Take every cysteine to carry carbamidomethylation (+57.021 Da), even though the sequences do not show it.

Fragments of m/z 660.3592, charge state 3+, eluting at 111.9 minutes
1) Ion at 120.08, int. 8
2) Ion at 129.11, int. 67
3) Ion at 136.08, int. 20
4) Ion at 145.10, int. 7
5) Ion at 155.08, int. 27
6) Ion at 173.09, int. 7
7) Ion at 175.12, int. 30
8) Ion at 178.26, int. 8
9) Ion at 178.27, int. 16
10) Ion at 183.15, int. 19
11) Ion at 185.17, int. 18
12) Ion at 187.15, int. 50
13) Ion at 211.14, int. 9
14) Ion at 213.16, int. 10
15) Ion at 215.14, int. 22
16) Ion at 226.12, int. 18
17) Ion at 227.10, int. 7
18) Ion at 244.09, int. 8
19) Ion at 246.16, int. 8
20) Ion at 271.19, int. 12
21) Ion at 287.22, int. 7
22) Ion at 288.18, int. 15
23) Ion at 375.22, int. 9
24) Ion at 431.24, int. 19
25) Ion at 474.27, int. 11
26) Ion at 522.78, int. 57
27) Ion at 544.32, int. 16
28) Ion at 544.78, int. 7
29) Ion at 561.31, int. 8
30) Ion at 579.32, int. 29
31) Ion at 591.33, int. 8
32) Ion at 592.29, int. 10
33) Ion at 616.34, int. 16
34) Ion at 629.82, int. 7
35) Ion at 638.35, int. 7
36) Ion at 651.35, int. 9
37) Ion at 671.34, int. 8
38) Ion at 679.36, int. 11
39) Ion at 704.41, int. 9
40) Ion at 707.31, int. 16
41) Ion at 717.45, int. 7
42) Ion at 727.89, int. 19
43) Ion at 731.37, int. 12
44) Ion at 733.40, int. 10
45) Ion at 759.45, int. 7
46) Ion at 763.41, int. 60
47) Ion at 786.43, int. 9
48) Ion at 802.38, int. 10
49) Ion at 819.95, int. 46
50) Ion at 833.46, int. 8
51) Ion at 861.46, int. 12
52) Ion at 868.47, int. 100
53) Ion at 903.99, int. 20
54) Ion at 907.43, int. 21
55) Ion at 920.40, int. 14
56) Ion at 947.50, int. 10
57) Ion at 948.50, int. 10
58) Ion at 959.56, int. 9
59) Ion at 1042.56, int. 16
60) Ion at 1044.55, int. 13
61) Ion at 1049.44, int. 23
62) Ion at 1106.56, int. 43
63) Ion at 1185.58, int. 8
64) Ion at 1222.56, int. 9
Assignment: ATAPLAIRPEEVDAAVAER (99%)
PTMs: none; Calculated mass: 1978.0484 Da; Error: +3.7 ppm; Explained intensity: 37%; Backbone bonds with an ion: 11 of 18; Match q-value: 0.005; Protein match: Elongation factor Ts (tsf, Q2K8Y6); Taxon: Rhizobium etli; Measured neutral mass: 1978.056 Da; Peptide ends: one end was not made by the enzyme; Order taken from the database: A1-T2, P9-V12, V16-E18
Assignments:
  175.12 y1
  474.27 y4
  616.34 y6
  731.37 y7
  1185.58 y11
  671.34 y12++
  727.89 y13++
  763.41 y14++
  819.95 y15++
  868.47 y16++
  579.32 y16+++
  903.99 y17++
  173.09 b2
  155.08 b2-H2O
  226.12 b3-H2O
  145.10 a2

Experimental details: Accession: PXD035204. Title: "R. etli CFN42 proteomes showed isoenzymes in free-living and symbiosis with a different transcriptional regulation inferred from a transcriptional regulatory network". The analysed material came from Rhizobium etli CFN 42. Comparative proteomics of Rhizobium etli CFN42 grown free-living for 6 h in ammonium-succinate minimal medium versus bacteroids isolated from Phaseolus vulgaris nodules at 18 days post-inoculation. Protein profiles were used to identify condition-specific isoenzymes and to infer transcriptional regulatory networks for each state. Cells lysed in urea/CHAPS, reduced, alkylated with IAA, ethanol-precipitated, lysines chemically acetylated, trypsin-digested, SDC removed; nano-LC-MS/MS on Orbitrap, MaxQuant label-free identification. Recorded for this sample: strain: CFN42; material: bacteroids from root nodules; setting: symbiosis with Phaseolus vulgaris; time: 18 days post-inoculation. Protease used: trypsin. The mass spectrometer used was LTQ, with HCD as the fragmentation method.